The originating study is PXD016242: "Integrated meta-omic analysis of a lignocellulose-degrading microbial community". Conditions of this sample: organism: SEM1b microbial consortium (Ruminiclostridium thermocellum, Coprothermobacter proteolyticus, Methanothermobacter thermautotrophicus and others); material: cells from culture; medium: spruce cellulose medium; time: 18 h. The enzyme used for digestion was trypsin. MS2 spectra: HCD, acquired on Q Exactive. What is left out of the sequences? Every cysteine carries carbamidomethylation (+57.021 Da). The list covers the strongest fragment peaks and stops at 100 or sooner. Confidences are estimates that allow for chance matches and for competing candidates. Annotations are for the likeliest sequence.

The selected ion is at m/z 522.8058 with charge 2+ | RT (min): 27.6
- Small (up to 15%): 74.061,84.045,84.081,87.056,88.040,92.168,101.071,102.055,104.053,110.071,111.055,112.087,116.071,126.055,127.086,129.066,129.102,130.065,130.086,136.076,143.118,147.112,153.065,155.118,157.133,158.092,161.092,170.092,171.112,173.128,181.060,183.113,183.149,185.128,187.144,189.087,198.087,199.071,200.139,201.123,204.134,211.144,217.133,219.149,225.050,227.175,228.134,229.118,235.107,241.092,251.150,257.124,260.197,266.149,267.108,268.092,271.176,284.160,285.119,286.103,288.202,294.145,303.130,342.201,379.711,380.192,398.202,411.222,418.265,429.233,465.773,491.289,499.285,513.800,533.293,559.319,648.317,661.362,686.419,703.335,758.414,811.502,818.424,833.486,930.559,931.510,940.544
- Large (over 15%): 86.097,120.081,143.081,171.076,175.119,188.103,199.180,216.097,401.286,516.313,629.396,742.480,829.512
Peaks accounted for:
- 74.061: imm T
- 86.097: imm L/I
- 87.056: a1
- 88.040: imm D
- 112.087: imm R-NH3
- 158.092: y1-NH3
- 161.092: int. TS-CO
- 171.076: int. TS-H2O
- 173.128: int. SL-CO
- 175.119: y1
- 183.113: int. SL-H2O
- 188.103: a2
- 189.087: int. TS
- 198.087: b2-H2O
- 199.071: b2-NH3
- 199.180: int. LI-CO
- 201.123: int. SL
- 216.097: b2
- 227.175: int. LI
- 229.118: int. ID
- 271.176: y2-NH3
- 285.119: b3-H2O
- 286.103: b3-NH3
- 288.202: y2
- 303.130: b3
- 342.201: int. LID
- 398.202: b4-H2O
- 401.286: y3
- 429.233: int. SLID
- 499.285: y4-NH3
- 513.800: parent-H2O^2
- 516.313: y4
- 629.396: y5
- 742.480: y6
- 811.502: y7-H2O
- 829.512: y7
- 930.559: y8
Candidate peptides: {"NTSLIDIIR": "99%"}
Intensity explained: 69%
Cleavages seen: 8 of 8
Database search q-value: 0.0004
Protein match: Threonylcarbamoyladenosine tRNA methylthiotransferase MtaB (Cthe_0150, A3DBR2)
Protein positions: 208-216
Taxon: Acetivibrio thermocellus
Neutral mass: 1043.597 Da